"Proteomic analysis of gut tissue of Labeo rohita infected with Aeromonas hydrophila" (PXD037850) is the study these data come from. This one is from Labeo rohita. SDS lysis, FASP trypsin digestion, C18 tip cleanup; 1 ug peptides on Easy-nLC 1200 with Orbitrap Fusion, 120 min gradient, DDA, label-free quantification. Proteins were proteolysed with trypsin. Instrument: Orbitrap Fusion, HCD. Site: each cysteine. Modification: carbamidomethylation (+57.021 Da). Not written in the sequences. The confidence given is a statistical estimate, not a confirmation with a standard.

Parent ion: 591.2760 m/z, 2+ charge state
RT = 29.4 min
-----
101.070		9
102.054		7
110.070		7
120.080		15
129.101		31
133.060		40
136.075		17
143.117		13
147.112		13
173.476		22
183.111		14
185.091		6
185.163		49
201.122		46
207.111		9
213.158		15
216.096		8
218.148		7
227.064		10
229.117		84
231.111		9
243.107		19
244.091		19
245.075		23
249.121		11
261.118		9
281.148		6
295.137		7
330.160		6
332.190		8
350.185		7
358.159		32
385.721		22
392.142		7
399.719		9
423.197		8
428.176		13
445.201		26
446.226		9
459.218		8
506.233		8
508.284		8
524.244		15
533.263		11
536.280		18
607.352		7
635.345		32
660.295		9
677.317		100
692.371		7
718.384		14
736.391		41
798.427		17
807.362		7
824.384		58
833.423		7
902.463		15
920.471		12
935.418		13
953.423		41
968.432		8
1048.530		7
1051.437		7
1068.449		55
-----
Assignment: IDEFSGSNNAK [99%]
PTMs: none
Monoisotopic mass: 1180.5360 Da
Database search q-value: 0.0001
Species: Labeo rohita
Observed mass: 1180.537 Da
Order taken from the database: S5-G6, S7-N8
Assignments:
y1 147.112
y2 218.148
y3 332.190
y5 533.263
y7 677.317
y8 824.384
y9 953.423
y10 1068.449
b2 229.117
b3 358.159
y1-H2O 129.101
y7-NH3 660.295
y8-NH3 807.362
y9-H2O 935.418
a2 201.122
a3 330.160
int DE-H2O 227.064
int DE 245.075
int DEF 392.142
imm(E) 102.054
imm(F) 120.080